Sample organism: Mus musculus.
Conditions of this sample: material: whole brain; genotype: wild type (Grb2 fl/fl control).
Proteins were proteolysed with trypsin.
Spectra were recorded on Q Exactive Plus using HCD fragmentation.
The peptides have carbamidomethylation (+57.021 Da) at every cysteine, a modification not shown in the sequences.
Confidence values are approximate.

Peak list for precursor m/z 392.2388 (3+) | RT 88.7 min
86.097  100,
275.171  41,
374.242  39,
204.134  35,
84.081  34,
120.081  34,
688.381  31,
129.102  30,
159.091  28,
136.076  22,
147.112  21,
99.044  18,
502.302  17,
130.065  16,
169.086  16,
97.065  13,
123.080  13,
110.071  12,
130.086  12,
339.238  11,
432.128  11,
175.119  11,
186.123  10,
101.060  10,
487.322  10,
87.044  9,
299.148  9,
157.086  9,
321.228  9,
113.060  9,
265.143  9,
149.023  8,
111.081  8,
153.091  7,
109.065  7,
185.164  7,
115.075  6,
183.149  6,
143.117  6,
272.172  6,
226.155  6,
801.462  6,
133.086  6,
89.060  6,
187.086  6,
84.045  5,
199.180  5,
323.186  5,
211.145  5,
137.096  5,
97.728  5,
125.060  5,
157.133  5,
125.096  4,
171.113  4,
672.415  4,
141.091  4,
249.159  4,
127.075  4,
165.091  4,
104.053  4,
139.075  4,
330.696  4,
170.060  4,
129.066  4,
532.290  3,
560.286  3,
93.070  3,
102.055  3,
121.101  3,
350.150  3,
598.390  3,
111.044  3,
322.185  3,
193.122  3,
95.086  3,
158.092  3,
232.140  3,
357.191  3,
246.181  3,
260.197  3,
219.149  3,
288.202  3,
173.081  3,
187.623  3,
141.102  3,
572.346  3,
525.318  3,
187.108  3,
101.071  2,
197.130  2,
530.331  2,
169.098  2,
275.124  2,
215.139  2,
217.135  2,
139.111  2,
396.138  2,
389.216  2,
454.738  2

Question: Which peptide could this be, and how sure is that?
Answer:
- KPIYWIVAGK - almost certain

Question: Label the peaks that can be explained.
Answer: 86.097 [Imm-L/I] | 275.171 [y3] | 374.242 [y4] | 204.134 [y2] | 84.081 [Imm-K-NH3] | 688.381 [b5] | 129.102 [y1-H2O] | 159.091 [Imm-W] | 136.076 [Imm-Y] | 147.112 [y1] | 502.302 [b4] | 130.086 [y1-NH3] | 339.238 [b3] | 186.123 [y2-H2O] | 487.322 [y5] | 321.228 [b3-H2O] | 183.149 [internal PI-CO] | 143.117 [internal VA-CO] | 226.155 [b2] | 801.462 [b6] | 211.145 [internal PI] | 171.113 [internal VA] | 129.066 [internal AG] | 560.286 [internal PIYW] | 350.150 [internal YW] | 187.623 [y4 2+] | 187.108 [y2-NH3] | 101.071 [internal AG-CO]

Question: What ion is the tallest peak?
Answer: It is Imm-L/I at m/z 86.097: the immonium ion of leucine or isoleucine.

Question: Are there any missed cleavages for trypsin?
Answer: No.